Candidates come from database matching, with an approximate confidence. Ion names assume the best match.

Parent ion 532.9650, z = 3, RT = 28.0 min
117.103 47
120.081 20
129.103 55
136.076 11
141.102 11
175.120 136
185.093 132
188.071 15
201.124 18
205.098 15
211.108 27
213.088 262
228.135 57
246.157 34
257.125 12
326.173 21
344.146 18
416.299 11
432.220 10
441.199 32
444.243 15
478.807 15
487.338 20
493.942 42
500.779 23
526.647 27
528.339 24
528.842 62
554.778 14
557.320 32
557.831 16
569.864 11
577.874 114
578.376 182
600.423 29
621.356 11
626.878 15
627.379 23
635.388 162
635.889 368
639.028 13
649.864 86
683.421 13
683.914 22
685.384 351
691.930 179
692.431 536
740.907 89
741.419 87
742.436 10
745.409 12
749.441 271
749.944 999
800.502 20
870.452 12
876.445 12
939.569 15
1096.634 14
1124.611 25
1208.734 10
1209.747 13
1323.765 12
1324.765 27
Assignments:
ion	m/z
y1	175.120
b2-NH3	211.108
b2	228.135
y2	246.157
y4	432.220
y8++	444.243
y9++	500.779
y10++	557.320
y11++	621.356
y12++	649.864
y13++	685.384
y14-NH3++	740.907
y8-NH3	870.452
Peptide: VQAGQLLARVEGEAR
Posterior probability: 90%
Modified residues: none | Molecular formula: C67H117N23O22 | Theoretical neutral mass: 1595.8744 Da | Cleavages seen: 9 of 14 | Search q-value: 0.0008 | Protein match: Probable nicotinate-nucleotide pyrophosphorylase [carboxylating] (SAMN02745219_01076, A0A1M6E041) | Residues: 76-90 | Precursor neutral mass: 1595.873 Da

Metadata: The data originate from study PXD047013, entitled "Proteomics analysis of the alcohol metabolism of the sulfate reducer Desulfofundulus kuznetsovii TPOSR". This sample is of Desulfofundulus sp. TPOSR origin. Recorded for this sample: strain: TPOSR (DSM 110707); genome: GCF_011393055.1; material: cells; treatment: lactate (20 mM) as electron donor; time: mid-exponential phase. Proteins were digested with trypsin. Data were collected with HCD fragmentation on Orbitrap Exploris 480.